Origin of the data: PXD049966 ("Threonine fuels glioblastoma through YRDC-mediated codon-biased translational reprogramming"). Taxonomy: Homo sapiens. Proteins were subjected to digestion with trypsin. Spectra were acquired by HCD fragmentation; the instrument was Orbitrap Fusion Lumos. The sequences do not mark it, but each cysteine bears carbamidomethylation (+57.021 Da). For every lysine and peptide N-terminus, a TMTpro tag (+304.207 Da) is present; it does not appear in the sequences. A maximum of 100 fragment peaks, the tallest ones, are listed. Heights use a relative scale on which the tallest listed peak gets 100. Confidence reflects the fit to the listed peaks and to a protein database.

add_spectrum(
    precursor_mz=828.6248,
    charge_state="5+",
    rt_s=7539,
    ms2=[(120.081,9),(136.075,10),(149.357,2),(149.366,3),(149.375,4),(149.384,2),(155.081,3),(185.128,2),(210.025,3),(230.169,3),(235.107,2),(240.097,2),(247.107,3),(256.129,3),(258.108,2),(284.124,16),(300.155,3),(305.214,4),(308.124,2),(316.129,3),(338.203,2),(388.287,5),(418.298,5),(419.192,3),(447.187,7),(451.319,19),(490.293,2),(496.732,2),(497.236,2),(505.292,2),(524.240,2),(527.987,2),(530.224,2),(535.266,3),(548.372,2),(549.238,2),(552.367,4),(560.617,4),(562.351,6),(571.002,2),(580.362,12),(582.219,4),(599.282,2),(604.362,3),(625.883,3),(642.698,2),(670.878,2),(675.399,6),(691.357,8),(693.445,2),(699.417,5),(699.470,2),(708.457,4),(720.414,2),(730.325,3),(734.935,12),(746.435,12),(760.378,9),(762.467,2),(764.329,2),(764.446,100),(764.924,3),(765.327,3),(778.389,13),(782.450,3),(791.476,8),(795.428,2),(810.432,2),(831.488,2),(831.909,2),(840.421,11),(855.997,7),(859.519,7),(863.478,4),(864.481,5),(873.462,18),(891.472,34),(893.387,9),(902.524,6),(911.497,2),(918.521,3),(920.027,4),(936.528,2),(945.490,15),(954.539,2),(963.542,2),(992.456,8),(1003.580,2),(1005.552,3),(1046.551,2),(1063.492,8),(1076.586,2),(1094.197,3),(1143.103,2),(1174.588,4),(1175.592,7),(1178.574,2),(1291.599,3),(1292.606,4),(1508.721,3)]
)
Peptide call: EAVAALPPDVTTQSVM(ox)GFDPLPPSDTIYSYVRPER
Conf.: 90%
Lower-ranked matches: none found
Calculated monoisotopic mass: 4138.0894 Da; Bonds covered: 8 of 34; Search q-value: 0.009; Source protein: Ribosome quality control complex subunit TCF25 (TCF25, Q9BQ70); Protein positions: 566-600; Organism: Homo sapiens; Precursor neutral mass: 4138.088 Da; Order taken from the database: E1-A2, P7-V15, M16-D19, P20-L21, P22-R35
Peak assignments:
120.081	imm F
136.075	imm Y
305.214	cleaved tag
505.292	b(2)
560.617	y(14)+++
604.362	b(3)
675.399	b(4)
746.435	b(5)
831.909	y(14)-NH3++
840.421	y(14)++
859.519	b(6)
945.490	y(16)++
1094.197	y(29)+++
1178.574	y(20)++